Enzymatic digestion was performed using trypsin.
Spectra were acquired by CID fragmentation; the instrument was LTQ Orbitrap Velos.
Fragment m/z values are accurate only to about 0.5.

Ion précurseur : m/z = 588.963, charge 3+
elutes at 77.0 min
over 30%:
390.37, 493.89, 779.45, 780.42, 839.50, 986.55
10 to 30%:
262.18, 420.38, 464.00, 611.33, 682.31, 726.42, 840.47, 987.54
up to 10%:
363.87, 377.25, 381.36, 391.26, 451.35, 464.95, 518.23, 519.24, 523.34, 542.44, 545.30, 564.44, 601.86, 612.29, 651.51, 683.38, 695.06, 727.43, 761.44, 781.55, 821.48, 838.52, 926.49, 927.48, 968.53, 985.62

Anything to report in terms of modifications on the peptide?
Yes, record an iTRAQ 8-plex tag on the N-terminus.

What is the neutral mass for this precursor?
It comes to 1763.867 Da, via (m/z − 1.00728) × 3.

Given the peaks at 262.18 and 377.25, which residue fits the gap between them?
A residue mass of 115.03, that of aspartate (D), matches the observed gap of 115.07.

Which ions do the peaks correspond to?
* 262.18 = y2 +SR
* 377.25 = y3 +D
* 611.33 = y5 +FS
* 682.31 = y6 +A
* 779.45 = y7 +P
* 390.37 = y7^2
* 926.49 = y8 +F
* 464.00 = y8^2
* 726.42 = b3 +(+304.21)-YEE
* 839.50 = b4 +L
* 420.38 = b4^2
* 986.55 = b5 +F
* 493.89 = b5^2
* 542.44 = b6^2 +P
* 651.51 = b8^2 +AF
* 695.06 = b9^2 +S
* 761.44 = y7-18
* 381.36 = y7-18^2
* 821.48 = b4-18
* 968.53 = b5-18
* 612.29 = y5 isotope
* 683.38 = y6 isotope
* 727.43 = b3 isotope
* 780.42 = y7 isotope
* 840.47 = b4 isotope
* 927.48 = y8 isotope
* 987.54 = b5 isotope

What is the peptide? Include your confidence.
1) (+304.21)-YEELFPAFSDSR 99%

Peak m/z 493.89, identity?
Ion b5^2 is the peak at m/z 493.89: the first 5 residues (YEELF), charge 2+.

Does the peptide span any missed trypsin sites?
None.

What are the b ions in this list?
b3, b4, b5, b6, b8 and b9.

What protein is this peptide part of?
Alpha-soluble NSF attachment protein (Napa, P54921, Rattus norvegicus), residues 228 to 239.